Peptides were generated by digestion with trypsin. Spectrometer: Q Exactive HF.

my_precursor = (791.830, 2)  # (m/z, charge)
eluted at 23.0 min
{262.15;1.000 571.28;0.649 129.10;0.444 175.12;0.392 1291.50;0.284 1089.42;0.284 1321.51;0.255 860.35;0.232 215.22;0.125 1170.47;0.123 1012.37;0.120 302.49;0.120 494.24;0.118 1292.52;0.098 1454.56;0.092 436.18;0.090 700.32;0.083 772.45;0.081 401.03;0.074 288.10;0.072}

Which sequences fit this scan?
* KYW(ox)NDC(cam)EPPDSR, probability 0.90

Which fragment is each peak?
y1	175.12
y2	262.15
b3	494.24
y5	571.28
y6	700.32
y7	860.35
b7	1012.37
y9	1089.42
y10	1291.50
b10	1321.51
y11	1454.56

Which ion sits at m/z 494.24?
It is b3 at m/z 494.24: the first 3 residues (KYW), charge 1+.

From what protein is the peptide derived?
Histidine-rich glycoprotein (HRG, P04196), residues 84 to 95.

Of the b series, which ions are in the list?
b3, b7 and b10.

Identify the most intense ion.
The peak at m/z 262.15 is y2: the last 2 residues (SR), charge 1+.